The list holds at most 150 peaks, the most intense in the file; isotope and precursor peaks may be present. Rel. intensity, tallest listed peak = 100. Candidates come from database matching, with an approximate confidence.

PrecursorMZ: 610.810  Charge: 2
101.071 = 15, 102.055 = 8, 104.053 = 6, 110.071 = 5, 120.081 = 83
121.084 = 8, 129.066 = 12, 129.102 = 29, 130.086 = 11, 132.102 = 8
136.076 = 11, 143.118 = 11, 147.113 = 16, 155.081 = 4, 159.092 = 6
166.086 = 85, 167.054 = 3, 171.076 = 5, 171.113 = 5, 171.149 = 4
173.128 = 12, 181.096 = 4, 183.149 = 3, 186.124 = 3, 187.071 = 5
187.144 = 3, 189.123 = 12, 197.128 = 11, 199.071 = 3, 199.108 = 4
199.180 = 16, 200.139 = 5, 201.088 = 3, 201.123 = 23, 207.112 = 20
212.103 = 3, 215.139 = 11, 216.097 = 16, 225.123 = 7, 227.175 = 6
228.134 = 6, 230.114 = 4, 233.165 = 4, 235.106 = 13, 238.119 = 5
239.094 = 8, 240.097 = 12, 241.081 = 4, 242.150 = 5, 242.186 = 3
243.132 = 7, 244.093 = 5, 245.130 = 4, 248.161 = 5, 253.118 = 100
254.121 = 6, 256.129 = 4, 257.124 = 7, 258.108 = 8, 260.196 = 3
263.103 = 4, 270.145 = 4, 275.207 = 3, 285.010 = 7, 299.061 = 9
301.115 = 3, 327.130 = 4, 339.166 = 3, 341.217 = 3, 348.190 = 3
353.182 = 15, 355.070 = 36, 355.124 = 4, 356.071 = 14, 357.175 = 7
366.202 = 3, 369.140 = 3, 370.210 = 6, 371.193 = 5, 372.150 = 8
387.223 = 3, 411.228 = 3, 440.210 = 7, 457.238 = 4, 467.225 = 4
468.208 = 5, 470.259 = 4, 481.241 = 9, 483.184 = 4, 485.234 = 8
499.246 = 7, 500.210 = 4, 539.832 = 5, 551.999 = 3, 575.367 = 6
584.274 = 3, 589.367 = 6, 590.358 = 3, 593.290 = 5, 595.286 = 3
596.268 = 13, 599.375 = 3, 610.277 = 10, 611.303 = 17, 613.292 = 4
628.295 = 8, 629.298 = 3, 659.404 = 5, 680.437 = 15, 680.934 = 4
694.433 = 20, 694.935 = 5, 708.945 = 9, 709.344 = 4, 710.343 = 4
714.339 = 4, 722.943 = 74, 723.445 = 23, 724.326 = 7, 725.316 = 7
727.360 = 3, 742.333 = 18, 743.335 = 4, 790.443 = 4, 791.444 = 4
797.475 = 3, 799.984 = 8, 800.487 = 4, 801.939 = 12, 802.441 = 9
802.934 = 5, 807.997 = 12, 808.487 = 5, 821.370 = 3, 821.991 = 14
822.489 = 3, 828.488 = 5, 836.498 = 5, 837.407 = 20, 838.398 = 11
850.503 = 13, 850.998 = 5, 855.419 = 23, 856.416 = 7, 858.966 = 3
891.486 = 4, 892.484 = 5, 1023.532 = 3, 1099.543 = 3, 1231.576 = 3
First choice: ELQQENIISF
Assignment confidence: 0.99
Could also be: none in contention
PTMs: none | From protein: Amphiphysin (AMPH, P49418) | Species: Homo sapiens
Ions assigned: 166.086 = y1, 253.118 = y2, 366.202 = y3, 243.132 = b2, 371.193 = b3, 499.246 = b4, 628.295 = b5, 742.333 = b6, 855.419 = b7, 235.106 = y2-H2O, 348.190 = y3-H2O, 225.123 = b2-H2O, 353.182 = b3-H2O, 481.241 = b4-H2O, 724.326 = b6-H2O, 725.316 = b6-NH3, 837.407 = b7-H2O, 838.398 = b7-NH3, 102.055 = a1, 215.139 = a2, 714.339 = a6, 339.166 = int(ENI-H2O), 341.217 = int(NII), 357.175 = int(ENI), 370.210 = int(LQQ), 372.150 = int(QEN), 470.259 = int(ENII), 485.234 = int(QENI), 500.210 = int(QQEN), 101.071 = immonium Q, 120.081 = immonium F, 121.084 = immonium F 13C, 254.121 = y2 13C, 629.298 = b5 13C, 743.335 = b6 13C, 856.416 = b7 13C

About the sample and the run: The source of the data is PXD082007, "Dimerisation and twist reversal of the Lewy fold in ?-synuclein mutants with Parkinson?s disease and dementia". The sample is from Homo sapiens. Recorded for this sample: material: brain; extract: sarkosyl-insoluble fraction; method: label-free LC-MS/MS, Q Exactive Plus. Proteins were digested with trypsin. Fragmentation used: HCD.